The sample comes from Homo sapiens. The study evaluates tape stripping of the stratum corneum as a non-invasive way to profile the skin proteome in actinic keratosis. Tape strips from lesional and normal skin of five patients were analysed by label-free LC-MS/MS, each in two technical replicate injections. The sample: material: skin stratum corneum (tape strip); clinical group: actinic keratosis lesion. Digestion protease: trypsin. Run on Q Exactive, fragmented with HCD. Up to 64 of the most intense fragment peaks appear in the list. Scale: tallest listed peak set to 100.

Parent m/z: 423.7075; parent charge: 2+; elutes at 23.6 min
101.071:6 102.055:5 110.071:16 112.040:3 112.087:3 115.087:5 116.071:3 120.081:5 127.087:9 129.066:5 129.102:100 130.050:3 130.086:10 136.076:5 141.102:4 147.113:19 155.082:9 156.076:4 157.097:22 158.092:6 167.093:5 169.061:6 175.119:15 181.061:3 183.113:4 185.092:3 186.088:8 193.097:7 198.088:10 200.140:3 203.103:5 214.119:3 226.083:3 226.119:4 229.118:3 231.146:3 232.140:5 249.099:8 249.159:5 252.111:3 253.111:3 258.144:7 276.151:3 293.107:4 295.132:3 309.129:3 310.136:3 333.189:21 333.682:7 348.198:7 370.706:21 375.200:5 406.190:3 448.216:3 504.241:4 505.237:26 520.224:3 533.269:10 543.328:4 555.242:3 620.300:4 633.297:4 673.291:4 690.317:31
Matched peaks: 175.12 [y1]; 232.14 [y2]; 333.19 [y3]; 448.22 [y4]; 505.24 [y5]; 633.30 [y6]; 690.32 [y7]; 157.10 [b2]; 214.12 [b3]; 158.09 [y1-17]; 673.29 [y7-17]; 129.10 [a2]; 186.09 [int(GQ)]; 101.07 [imm. Q]; 112.09 [imm. R-17]
ID: GVGQGDTGR (confidence 99%)
Modified residues: none
Calculated monoisotopic mass: 845.3991 Da
Precursor mass error: +1.5 ppm
Share of listed intensity explained: 48%
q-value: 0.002
From protein: Desmocollin-1 (DSC1, Q08554)
Precursor neutral mass: 845.400 Da
Stretches of unproven order: G1-V2